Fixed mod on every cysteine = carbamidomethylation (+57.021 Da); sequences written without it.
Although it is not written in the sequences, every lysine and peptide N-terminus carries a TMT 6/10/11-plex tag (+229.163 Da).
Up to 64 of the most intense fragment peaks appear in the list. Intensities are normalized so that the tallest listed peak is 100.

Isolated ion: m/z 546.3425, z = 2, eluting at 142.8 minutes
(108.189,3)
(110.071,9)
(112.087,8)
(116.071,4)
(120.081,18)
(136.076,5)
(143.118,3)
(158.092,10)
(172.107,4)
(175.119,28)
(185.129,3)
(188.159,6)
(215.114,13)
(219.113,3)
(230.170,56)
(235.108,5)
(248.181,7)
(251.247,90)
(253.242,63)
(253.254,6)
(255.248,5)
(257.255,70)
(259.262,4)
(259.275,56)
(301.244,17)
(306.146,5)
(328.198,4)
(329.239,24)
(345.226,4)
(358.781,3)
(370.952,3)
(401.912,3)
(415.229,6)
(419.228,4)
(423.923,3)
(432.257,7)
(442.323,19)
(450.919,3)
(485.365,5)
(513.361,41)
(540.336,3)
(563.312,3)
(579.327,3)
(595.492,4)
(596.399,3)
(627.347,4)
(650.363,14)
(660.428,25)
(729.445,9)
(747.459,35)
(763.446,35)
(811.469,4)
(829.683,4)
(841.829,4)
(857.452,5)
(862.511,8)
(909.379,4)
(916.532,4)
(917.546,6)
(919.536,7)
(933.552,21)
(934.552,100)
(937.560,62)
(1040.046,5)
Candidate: VLAFSLGR (prob. 99%)
Modifications: only the fixed ones; Calculated mass: 1090.6702 Da; Mass error: +0.3 ppm; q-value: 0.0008; Precursor neutral mass: 1090.670 Da
Ions assigned: 230.170 [cleaved tag]; 513.361 [b3]; 747.459 [b5]; 763.446 [y7]; 175.119 [y1]; 660.428 [b4]; 329.239 [b1]; 442.323 [b2]; 120.081 [Imm-F]; 301.244 [a1]; 650.363 [y6]; 215.114 [y2-NH3]; 158.092 [y1-NH3]; 729.445 [b5-H2O]; 112.087 [Imm-R-NH3]; 432.257 [y4]; 415.229 [y4-NH3]; 306.146 [int AFS]; 485.365 [a3]; 328.198 [y3-NH3]; 419.228 [int LAFS]; 345.226 [y3]; 579.327 [y5]

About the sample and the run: The biological material was derived from Mytilus galloprovincialis. Sample details: run type: fraction series; material: gills; mixed conditions: control, solvent control (acetone) and TDCPP 10 µg/L at 7 and 28 days; extract: high pH reversed-phase peptide fraction; fraction: fraction 8. Enzyme: trypsin. Spectra were acquired on LTQ Orbitrap Elite.